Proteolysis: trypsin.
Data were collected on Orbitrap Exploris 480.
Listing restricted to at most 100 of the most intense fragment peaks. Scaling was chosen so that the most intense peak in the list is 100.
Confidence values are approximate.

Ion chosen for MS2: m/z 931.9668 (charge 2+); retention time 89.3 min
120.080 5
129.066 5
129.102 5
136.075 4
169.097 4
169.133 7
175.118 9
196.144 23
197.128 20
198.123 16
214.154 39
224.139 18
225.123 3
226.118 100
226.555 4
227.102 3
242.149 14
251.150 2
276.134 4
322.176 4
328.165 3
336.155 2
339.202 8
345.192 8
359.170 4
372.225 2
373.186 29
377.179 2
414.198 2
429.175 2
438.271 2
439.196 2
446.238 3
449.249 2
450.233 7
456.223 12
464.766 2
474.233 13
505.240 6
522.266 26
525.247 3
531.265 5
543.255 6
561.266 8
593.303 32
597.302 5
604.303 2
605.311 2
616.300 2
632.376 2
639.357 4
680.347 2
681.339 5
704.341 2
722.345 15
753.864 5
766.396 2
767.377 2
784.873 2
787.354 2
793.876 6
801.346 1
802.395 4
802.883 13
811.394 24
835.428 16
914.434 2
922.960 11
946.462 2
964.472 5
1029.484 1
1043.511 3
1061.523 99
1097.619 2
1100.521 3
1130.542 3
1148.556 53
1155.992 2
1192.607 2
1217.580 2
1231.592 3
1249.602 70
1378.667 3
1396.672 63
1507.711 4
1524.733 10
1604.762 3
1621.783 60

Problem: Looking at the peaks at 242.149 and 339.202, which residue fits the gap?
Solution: Difference 97.053, in line with proline (P) (residue mass 97.053).

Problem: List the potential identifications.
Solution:
- QLPQFTSPELEAPYSR: near certain, 99%

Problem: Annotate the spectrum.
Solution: int(PQ) 226.118, y9 1061.523, y11 1249.602, y12 1396.672, y14 1621.783, y10 1148.556, a2 214.154, y5 593.303, int(PQF) 373.186, y4 522.266, y14(2+) 811.394, b2-H2O 224.139, y7 835.428, int(PQ-CO) 198.123, y6 722.345, b2 242.149, y14-NH3(2+) 802.883, int(PQFT) 474.233, prec-H2O(2+) 922.960, y13 1524.733, y1 175.118, b3 339.202, int(PQFTS) 561.266, b4-NH3 450.233, y4-NH3 505.240, imm. F 120.080, y9(2+) 531.265, y8 964.472, b5-NH3 597.302, y13-H2O(2+) 753.864, imm. Y 136.075, y13-NH3 1507.711, b3-NH3 322.176, int(AP) 169.097, int(QF) 276.134, int(QFT-H2O) 359.170, y12-H2O 1378.667, y11-H2O 1231.592, y14-NH3 1604.762, y10-H2O 1130.542, int(PE) 227.102, y9-H2O 1043.511, b2-NH3 225.123, int(FTS) 336.155, b4-H2O 449.249, int(QFT) 377.179, y8-H2O 946.462, y11-H2O(2+) 616.300, y6-H2O 704.341

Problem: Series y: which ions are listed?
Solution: y1, y4, y5, y6, y7, y8, y9, y10, y11, y12, y13 and y14.

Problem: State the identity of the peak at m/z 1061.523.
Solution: The peak at m/z 1061.523 is the ion y9, which here means the last 9 residues (PELEAPYSR), charge 1+.